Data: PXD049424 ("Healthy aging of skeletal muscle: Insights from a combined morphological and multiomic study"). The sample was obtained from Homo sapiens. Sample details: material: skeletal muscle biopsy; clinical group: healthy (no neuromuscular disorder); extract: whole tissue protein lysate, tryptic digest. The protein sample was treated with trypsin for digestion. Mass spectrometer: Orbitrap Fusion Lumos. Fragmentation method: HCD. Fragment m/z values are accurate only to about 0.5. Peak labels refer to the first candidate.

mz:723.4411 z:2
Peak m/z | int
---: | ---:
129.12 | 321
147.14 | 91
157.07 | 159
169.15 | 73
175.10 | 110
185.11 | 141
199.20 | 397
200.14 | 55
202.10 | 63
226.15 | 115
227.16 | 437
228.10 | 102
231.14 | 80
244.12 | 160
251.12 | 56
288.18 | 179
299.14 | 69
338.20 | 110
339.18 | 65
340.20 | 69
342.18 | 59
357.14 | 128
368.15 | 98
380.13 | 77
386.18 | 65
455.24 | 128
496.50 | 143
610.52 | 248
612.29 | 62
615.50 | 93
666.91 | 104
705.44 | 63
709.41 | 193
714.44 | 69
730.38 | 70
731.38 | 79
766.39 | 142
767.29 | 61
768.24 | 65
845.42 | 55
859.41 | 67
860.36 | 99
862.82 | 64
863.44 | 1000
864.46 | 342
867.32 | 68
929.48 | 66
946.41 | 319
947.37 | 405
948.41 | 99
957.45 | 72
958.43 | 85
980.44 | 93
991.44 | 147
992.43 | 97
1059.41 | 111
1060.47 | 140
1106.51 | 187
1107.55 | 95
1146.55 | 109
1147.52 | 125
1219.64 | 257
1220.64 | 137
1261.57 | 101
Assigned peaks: 147.14 is y1+ +K, 357.14 is y3+ +PI, 612.29 is y6+ +PTG, 709.41 is y7+ +P, 766.39 is y8+ +G, 863.44 is y9+ +P, 991.44 is y10+ +K, 496.50 is y10++, 1106.51 is y11+ +D, 1219.64 is y12+ +L, 610.52 is y12++, 666.91 is y13++ +I, 227.16 is b2+ +II, 455.24 is b4+ +LD, 129.12 is y1-H2O+, 845.42 is y9-H2O+, 199.20 is a2+, 714.44 is p-H2O++, 767.29 is y8+ isotope, 864.46 is y9+ isotope, 992.43 is y10+ isotope, 1107.55 is y11+ isotope, 1220.64 is y12+ isotope
Proposed peptides: {"IILDKPGPPTGPIK": 0.99}
Molecular formula: C68H116N16O18 | Calculated mass: 1444.8654 Da | Error: +1.6 ppm | Explained intensity: 53% | Backbone bonds with an ion: 10 of 13 | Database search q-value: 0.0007 | Source protein: Titin (TTN, Q8WZ42) | Location: 30754-30767 | Observed mass: 1444.868 Da | Order taken from the database: P9-G11, P12-I13